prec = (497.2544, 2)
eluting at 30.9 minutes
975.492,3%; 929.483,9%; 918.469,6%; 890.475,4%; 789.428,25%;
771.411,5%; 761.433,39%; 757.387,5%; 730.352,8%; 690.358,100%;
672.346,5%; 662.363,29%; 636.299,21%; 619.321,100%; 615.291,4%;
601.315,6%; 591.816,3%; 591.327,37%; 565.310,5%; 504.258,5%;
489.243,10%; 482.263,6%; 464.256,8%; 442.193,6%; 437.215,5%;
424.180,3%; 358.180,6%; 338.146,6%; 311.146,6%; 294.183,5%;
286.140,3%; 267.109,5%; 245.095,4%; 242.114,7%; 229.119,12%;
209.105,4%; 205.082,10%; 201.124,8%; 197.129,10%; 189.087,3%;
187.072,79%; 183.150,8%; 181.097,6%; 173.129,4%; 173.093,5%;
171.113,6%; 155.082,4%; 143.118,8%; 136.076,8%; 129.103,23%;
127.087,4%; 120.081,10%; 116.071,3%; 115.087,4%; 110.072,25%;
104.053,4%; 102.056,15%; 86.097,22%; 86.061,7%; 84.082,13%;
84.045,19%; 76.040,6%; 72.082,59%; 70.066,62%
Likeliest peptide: (pyro)-QLKEHAVEG 0.99
Calculated mass: 992.4927 Da | Error: +1.5 ppm | Matched intensity: 72% | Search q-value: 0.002 | Protein match: Alpha-2-HS-glycoprotein (AHSG, P02765) | Location: 104-112 | Species: Homo sapiens | Neutral mass: 992.494 Da
Interpreted peaks:
76.04: y1
205.08: y2
482.26: b4
619.32: b5
690.36: b6
789.43: b7
918.47: b8
187.07: y2-H2O
286.14: y3-H2O
464.26: b4-H2O
601.32: b5-H2O
672.35: b6-H2O
771.41: b7-H2O
84.05: a1
197.13: a2
591.33: a5
662.36: a6
761.43: a7
890.48: a8
143.12: AV-CO internal
171.11: AV internal
201.12: VE-CO internal
209.11: HA internal
229.12: VE internal
267.11: EH internal
338.15: EHA internal
437.22: EHAV internal
72.08: imm. V
84.08: imm. K-NH3
86.10: imm. L/I
102.06: imm. E
110.07: imm. H

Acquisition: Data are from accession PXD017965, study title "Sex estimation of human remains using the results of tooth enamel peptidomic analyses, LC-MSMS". Taxonomy: Homo sapiens. Conditions of this sample: material: tooth enamel (archaeological remains). Prep note: protease digestion skipped. The spectra were recorded on Q Exactive.